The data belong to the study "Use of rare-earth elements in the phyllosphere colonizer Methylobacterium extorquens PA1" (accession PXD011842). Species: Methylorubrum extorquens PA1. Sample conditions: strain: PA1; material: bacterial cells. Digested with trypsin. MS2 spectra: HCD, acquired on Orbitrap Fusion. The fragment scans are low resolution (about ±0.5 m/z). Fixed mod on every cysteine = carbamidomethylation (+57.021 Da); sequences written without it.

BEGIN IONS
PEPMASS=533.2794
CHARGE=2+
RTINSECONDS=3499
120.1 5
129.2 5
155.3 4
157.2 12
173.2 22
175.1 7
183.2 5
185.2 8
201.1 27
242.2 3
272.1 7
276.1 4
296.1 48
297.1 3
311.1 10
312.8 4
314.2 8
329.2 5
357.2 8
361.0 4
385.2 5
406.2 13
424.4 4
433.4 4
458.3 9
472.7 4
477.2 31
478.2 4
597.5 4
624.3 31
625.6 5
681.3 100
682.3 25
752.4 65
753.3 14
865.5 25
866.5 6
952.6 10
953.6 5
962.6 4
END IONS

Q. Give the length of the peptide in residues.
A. The peptide is 10 residues long.

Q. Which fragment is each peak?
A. Imm-F at 120.1; y(1)-H2O at 157.2; a(2) at 173.2; y(1) at 175.1; b(2)-H2O at 183.2; b(2) at 201.1; b(3)-H2O at 296.1; y(5)²⁺ at 312.8; b(3) at 314.2; a(4) at 357.2; b(4) at 385.2; y(3) at 406.2; y(8)²⁺ at 433.4; y(4) at 477.2; y(4) iso1 at 478.2; y(5) at 624.3; y(6) at 681.3; y(6) iso1 at 682.3; y(7) at 752.4; y(7) iso1 at 753.3; y(8) at 865.5; y(8) iso1 at 866.5; y(9) at 952.6; y(9) iso1 at 953.6

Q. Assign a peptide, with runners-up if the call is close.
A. LSLAGFAACR (0.99)

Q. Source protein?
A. 3-oxoacyl-[acyl-carrier-protein] synthase 2 (fabF, A0AAX3WIU5), residues 204 to 213 (not unique: other genes encoding it, 1).

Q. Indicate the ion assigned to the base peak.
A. You are looking at y(6) at m/z 681.3, which corresponds to the last 6 residues (GFAACR), charge 1+.

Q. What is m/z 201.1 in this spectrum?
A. It is b(2) at m/z 201.1: the first 2 residues (LS), charge 1+.